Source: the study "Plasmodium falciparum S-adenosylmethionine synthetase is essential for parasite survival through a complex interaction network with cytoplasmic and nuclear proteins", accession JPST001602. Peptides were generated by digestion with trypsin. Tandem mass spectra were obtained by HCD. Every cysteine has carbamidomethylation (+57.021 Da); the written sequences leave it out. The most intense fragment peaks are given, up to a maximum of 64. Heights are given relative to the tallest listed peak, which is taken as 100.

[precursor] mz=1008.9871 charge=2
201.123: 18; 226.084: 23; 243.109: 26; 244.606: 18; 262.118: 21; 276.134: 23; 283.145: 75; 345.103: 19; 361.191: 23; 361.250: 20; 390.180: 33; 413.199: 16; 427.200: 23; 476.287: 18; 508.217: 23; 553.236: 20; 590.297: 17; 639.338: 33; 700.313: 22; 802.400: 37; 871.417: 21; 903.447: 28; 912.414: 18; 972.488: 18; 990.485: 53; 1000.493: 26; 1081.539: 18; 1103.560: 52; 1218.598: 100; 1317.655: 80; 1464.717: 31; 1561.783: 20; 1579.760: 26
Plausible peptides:
1) YFQNFVDLSTYYDTLK, 0.99
Chemical formula: C96H133N19O29
Theoretical neutral mass: 2015.9517 Da
Matched intensity: 70%
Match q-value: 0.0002
Neutral mass: 2015.960 Da
Order not shown by the fragments: Y1-N4, Y12-D13, T14-K16
Assignments: 1218.598 is y10 | 1317.655 is y11 | 283.145 is a2 | 990.485 is y8 | 1103.560 is y9 | 802.400 is y6 | 639.338 is y5 | 390.180 is internal-FQN | 1464.717 is y12 | 903.447 is y7 | 243.109 is internal-QN | 276.134 is internal-FQ | 361.191 is internal-NFV | 700.313 is b5 | 262.118 is internal-NF | 361.250 is y3 | 553.236 is b4 | 201.123 is internal-LS